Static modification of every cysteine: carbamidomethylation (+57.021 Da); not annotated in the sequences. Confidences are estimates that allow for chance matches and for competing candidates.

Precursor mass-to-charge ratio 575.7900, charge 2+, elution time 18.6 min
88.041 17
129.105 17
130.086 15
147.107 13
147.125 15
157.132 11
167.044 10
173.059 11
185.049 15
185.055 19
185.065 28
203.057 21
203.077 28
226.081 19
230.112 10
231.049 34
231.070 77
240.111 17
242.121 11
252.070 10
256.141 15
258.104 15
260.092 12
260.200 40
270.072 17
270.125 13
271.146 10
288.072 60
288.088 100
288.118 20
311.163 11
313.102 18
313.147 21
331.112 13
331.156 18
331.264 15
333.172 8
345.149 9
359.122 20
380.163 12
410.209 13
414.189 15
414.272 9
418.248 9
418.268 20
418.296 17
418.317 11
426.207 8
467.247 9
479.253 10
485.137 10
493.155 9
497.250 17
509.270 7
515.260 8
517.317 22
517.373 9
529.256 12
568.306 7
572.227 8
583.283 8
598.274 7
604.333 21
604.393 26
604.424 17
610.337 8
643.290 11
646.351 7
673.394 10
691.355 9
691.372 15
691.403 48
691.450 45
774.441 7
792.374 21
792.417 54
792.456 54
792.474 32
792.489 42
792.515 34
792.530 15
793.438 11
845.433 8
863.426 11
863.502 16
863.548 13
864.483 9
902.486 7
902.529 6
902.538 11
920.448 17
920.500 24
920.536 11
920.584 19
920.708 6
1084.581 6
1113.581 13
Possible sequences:
* DDGATSSVSALK - almost certain
Mods: none; Molecular formula: C46H79N13O21; Theoretical neutral mass: 1149.5513 Da; Cleavages seen: 9 of 11; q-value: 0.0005
Fragment ions:
mz,ion
288.088,b3
231.070,b2
792.456,y8
691.403,y7
260.200,y2
604.393,y6
920.500,y10
517.317,y5
418.268,y4
359.122,b4
129.105,y1-H2O
88.041,a1
270.072,b3-H2O
863.502,y9
130.086,y1-NH3
147.107,y1
260.092,a3
673.394,y7-H2O
230.112,internal GAT
345.149,internal DGAT
774.441,y8-H2O
509.270,y11-H2O 2+
902.486,y10-H2O

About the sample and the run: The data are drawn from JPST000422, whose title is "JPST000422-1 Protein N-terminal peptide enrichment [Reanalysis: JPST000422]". Conditions of this sample: run type: fraction series; organism: Homo sapiens; strain: HEK293T; material: cells; extract: TrypN digest, SCX salt gradient fractionation; fraction: SCX fraction 17. Proteins were subjected to digestion with trypsin. Instrument for these spectra: Orbitrap Fusion Lumos.